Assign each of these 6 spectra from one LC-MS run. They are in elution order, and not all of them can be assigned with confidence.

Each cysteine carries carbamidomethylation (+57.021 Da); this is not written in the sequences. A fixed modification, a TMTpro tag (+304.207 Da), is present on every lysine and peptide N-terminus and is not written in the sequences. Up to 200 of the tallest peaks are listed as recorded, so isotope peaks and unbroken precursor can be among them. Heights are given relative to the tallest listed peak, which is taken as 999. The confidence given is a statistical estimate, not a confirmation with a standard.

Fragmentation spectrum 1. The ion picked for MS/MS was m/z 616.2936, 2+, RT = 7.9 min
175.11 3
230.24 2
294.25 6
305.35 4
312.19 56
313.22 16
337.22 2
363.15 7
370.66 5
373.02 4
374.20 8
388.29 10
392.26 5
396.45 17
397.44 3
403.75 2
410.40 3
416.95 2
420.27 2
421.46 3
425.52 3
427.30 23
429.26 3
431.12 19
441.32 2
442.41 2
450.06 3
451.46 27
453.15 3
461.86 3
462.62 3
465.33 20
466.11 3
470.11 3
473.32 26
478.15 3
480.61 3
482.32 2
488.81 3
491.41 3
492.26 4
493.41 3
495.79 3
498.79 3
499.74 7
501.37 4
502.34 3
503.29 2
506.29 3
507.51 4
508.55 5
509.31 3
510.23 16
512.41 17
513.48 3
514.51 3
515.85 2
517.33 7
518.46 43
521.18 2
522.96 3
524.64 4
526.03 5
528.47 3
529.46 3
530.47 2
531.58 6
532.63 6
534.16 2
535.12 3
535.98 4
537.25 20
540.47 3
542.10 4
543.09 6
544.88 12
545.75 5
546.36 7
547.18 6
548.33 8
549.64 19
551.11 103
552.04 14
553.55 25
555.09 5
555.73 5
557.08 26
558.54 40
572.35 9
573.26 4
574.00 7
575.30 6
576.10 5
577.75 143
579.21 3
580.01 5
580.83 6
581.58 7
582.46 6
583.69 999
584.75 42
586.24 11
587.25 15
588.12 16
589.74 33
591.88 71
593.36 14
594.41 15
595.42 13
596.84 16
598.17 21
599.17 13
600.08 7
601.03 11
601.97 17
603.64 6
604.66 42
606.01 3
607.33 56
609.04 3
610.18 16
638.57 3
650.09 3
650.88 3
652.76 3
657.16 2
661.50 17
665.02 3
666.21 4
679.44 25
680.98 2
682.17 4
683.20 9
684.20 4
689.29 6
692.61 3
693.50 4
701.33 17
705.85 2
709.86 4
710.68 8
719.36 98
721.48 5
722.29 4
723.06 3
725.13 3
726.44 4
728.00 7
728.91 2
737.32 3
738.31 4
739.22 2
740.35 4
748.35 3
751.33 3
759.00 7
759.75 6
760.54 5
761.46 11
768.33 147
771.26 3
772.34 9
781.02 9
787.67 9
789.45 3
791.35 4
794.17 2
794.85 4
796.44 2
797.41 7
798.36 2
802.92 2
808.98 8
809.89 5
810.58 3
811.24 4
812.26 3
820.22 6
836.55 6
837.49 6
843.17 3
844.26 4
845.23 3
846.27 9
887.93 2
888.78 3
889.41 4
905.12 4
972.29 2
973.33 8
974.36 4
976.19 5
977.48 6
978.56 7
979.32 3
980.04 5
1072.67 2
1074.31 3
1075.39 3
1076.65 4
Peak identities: nothing assigned
Best candidate: unassigned

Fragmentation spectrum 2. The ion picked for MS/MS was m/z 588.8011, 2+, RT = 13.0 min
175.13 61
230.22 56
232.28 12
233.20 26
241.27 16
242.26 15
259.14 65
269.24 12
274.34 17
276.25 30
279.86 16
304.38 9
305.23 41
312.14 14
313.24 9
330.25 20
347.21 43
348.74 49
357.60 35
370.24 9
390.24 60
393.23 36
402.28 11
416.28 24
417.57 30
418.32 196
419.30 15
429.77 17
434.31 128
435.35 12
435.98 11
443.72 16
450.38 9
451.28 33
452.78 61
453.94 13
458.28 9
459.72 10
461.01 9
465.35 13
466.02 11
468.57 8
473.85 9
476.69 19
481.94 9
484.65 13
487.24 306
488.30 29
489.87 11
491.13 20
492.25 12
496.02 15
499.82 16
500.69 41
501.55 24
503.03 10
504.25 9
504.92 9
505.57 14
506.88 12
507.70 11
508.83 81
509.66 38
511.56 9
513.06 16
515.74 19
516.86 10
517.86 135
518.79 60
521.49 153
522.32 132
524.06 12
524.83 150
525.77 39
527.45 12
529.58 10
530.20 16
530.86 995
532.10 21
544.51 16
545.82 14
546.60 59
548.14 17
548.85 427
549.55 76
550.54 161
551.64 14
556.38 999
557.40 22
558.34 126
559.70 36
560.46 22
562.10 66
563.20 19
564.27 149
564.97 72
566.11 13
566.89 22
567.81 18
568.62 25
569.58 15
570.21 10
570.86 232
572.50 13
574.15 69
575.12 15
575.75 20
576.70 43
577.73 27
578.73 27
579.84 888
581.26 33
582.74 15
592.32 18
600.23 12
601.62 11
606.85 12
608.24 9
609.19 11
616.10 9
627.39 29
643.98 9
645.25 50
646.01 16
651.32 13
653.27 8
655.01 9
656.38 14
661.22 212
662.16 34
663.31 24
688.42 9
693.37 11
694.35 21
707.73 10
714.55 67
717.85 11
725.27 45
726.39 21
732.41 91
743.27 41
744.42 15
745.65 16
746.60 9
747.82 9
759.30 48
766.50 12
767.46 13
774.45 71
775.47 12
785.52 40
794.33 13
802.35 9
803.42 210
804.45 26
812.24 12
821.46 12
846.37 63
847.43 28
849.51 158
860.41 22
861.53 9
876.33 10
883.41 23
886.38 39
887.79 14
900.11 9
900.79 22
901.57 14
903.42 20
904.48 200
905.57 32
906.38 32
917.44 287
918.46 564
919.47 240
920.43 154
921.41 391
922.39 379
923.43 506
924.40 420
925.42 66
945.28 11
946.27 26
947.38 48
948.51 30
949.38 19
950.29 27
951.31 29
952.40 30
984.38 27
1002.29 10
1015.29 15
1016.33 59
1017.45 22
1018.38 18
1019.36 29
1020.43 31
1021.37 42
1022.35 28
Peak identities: 175.13 is y1 +R, 276.25 is y2 +T, 347.21 is y3 +A, 434.31 is y4 +S, 521.49 is y5 +S, 759.30 is y7 +S(+79.97)A, 418.32 is b1 +I, 743.27 is b4 +S(+79.97)AS, 259.14 is y2-NH3, 416.28 is y4-H2O, 661.22 is y7-H3PO4, 487.24 is b2-H3PO4, 558.34 is b3-H3PO4, 645.25 is b4-H3PO4, 725.27 is b4-H2O, 732.41 is b5-H3PO4, 803.42 is b6-H3PO4, 883.41 is b6-H2O, 904.48 is b7-H3PO4, 984.38 is b7-H2O, 390.24 is a1, 579.84 is p-H2O²⁺, 419.30 is b1 isotope, 435.35 is y4 isotope, 488.30 is b2-H3PO4 isotope, 662.16 is y7-H3PO4 isotope, 726.39 is b4-H2O isotope, 744.42 is b4 isotope, 804.45 is b6-H3PO4 isotope, 905.57 is b7-H3PO4 isotope
Best candidate: IS(+79.97)ASSATR (confidence 0.85); alternatively ISAS(+79.97)SATR (confidence 0.10)
Error: +0.4 ppm | Protein match: Paxillin (Pxn, Q8VI36) | Protein positions: 257-264

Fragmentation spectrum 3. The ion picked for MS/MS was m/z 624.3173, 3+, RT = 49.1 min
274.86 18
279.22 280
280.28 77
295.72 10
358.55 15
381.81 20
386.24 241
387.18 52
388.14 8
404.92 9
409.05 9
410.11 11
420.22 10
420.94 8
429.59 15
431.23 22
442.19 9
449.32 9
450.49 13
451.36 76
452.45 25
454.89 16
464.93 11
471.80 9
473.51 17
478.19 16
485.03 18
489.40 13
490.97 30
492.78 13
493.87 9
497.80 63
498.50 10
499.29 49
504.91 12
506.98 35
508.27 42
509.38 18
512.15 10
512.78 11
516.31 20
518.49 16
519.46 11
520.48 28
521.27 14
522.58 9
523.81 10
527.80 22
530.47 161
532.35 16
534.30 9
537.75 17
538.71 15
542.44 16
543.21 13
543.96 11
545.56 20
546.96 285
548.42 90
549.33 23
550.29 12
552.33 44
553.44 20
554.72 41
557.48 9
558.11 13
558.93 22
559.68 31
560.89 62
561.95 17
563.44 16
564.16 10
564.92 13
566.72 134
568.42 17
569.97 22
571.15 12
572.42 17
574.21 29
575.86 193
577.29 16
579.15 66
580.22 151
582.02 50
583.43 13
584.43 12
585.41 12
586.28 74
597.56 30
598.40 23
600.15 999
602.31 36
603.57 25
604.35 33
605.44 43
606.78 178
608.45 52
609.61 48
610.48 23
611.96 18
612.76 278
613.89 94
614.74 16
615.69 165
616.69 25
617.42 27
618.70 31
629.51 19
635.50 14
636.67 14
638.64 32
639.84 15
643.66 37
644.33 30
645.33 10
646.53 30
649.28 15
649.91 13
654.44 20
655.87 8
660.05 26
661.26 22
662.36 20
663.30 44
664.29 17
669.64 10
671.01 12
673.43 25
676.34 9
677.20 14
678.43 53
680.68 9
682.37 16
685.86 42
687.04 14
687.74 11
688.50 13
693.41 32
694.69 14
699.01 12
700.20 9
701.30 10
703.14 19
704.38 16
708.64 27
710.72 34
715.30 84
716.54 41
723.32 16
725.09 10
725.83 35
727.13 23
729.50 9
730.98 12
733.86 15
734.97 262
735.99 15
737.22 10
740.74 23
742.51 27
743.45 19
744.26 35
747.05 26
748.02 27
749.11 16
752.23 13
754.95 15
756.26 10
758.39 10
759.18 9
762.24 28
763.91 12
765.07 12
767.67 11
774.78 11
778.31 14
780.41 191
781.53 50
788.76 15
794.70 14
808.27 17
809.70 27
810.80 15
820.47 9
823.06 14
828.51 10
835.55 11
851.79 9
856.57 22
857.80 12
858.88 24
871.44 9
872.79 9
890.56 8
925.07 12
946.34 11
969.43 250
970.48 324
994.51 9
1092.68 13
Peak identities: 451.36 is y1 +K, 548.42 is y2 +P, 715.30 is y3 +S(+79.97), 663.30 is b4, 530.47 is y2-H2O, 617.42 is y3-H3PO4, 452.45 is y1 isotope, 549.33 is y2 isotope, 664.29 is b4 isotope
Best candidate: IGMGDSPHGS(+79.97)PK (confidence 0.25); alternatively IGMGDS(+79.97)PHGSPK (confidence 0.10)

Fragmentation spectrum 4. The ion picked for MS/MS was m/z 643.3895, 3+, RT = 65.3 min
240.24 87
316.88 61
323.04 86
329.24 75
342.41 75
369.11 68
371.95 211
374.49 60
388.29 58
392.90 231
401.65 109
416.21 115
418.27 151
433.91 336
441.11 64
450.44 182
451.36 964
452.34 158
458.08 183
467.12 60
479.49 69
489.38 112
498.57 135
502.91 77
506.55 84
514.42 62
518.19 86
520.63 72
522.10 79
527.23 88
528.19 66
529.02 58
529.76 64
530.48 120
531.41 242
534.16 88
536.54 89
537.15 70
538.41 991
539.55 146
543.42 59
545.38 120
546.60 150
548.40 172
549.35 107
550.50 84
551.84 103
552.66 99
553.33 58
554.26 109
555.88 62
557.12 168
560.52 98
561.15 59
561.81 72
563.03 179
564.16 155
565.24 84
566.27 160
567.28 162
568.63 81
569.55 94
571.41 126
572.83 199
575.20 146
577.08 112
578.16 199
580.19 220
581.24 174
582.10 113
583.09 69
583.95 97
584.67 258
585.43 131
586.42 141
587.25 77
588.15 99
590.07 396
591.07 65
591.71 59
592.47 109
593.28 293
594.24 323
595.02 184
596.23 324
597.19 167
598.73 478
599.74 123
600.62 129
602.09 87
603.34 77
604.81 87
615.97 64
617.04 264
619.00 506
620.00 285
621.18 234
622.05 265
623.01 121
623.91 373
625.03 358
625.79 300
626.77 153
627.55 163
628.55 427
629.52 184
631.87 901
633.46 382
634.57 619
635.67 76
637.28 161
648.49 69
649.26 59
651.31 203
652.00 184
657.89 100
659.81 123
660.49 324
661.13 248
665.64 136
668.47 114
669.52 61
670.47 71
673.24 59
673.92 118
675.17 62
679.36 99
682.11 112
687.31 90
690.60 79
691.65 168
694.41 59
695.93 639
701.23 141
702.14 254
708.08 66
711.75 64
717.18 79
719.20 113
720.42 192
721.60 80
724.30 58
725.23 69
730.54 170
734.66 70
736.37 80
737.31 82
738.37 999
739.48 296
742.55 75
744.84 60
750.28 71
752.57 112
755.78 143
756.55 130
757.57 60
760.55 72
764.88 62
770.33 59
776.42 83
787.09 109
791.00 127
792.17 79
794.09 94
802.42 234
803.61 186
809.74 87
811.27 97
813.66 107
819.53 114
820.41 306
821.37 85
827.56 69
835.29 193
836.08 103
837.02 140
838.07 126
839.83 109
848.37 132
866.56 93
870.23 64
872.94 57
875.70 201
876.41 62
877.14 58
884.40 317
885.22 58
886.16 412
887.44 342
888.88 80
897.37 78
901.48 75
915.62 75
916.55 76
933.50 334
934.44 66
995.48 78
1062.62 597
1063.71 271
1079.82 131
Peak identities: 451.36 is y1 +K, 933.50 is y5, 1062.62 is y6 +E, 596.23 is y7²⁺ +E, 418.27 is b1 +L, 737.31 is b4 +ATF, 866.56 is b5 +E, 433.91 is b5²⁺, 995.48 is b6 +E, 604.81 is b8²⁺ +GR, 489.38 is b2 or b6-H2O²⁺, 720.42 is y3 or y9²⁺, 452.34 is y1 isotope, 934.44 is y5 isotope, 1063.71 is y6 isotope
Best candidate: LATFEEGRRLK (confidence 0.80)

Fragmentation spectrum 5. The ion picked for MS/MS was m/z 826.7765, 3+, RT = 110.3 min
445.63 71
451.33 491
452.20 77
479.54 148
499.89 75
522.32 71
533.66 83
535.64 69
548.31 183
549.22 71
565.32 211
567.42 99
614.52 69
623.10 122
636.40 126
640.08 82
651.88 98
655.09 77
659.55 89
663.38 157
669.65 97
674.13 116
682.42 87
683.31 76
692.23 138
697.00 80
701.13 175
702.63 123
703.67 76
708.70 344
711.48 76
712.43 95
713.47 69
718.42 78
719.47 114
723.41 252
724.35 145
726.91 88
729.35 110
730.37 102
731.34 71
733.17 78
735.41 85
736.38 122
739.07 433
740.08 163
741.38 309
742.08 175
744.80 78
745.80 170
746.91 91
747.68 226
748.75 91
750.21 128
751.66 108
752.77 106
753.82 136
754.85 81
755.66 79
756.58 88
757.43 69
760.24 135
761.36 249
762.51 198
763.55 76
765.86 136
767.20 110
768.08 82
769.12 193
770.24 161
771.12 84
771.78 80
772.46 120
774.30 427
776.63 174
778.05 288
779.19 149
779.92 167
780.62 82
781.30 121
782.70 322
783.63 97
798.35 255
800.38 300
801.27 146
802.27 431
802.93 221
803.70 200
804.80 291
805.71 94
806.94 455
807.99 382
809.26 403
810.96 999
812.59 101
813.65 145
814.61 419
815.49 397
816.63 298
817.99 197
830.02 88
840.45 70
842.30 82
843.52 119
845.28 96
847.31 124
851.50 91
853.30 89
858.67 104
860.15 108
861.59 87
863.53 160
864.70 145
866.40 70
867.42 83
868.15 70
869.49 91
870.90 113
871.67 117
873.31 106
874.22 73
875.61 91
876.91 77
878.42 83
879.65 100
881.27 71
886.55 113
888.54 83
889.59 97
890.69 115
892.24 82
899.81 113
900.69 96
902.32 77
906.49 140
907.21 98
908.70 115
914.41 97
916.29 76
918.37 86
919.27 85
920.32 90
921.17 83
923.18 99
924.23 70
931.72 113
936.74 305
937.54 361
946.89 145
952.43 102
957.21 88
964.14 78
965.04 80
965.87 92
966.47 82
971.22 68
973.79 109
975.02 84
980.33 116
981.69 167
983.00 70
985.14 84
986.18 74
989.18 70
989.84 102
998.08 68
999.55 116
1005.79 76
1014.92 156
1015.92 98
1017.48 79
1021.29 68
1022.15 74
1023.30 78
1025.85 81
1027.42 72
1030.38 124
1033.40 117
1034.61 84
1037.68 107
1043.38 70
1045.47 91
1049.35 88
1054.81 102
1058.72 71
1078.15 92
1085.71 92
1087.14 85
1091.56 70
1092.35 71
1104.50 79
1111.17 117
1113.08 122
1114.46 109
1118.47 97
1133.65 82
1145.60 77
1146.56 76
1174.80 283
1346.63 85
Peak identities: nothing assigned
Best candidate: no peptide assigned

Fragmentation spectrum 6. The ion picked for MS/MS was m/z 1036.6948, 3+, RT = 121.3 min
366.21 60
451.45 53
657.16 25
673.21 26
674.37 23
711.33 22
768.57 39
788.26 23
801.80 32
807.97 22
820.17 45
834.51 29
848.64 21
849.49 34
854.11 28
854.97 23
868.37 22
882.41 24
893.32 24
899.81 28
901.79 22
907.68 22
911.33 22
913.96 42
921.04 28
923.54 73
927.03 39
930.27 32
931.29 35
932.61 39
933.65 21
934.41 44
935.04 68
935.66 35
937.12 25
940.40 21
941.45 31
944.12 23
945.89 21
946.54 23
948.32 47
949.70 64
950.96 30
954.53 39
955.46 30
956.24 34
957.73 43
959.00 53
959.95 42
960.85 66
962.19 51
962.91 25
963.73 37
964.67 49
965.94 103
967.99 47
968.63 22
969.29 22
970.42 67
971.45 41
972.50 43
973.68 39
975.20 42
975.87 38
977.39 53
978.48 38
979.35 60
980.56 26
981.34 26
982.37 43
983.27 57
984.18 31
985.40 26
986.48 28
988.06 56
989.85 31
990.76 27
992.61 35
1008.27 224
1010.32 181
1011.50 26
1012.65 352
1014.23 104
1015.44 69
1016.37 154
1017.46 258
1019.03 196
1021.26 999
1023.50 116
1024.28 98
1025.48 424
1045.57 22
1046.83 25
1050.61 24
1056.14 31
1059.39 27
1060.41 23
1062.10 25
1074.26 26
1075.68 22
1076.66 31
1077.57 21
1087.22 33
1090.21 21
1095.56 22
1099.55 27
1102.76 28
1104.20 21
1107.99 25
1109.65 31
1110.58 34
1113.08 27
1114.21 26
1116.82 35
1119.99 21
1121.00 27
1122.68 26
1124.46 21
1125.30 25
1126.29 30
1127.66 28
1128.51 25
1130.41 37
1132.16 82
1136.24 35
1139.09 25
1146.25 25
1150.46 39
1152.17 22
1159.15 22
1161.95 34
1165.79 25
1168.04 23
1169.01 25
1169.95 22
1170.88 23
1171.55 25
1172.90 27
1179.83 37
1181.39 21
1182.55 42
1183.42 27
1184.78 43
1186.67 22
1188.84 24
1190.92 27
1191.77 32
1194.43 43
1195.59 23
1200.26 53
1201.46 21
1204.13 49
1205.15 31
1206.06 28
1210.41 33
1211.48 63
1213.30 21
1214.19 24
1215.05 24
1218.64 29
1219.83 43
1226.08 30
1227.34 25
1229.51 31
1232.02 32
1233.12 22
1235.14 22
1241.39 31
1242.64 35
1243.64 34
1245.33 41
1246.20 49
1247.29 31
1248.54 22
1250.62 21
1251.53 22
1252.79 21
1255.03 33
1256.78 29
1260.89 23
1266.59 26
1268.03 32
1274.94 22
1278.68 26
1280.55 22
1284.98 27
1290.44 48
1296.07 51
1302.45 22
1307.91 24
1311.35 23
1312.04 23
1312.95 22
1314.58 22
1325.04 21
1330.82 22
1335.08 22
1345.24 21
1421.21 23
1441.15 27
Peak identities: nothing assigned
Best candidate: unknown

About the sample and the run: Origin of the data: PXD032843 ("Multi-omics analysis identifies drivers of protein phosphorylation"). Species sampled: Mus musculus. The sample: strain: Collaborative Cross strains (mixed in multiplex); material: kidney; treatment: fasted 6 hours; extract: Fe-NTA phosphopeptide enrichment; multiplexed samples: male and female mice of 58 Collaborative Cross strains plus pooled reference. Digestion was done with trypsin. Precursors were fragmented using CID. Expect fragment mass errors of up to 0.5 m/z.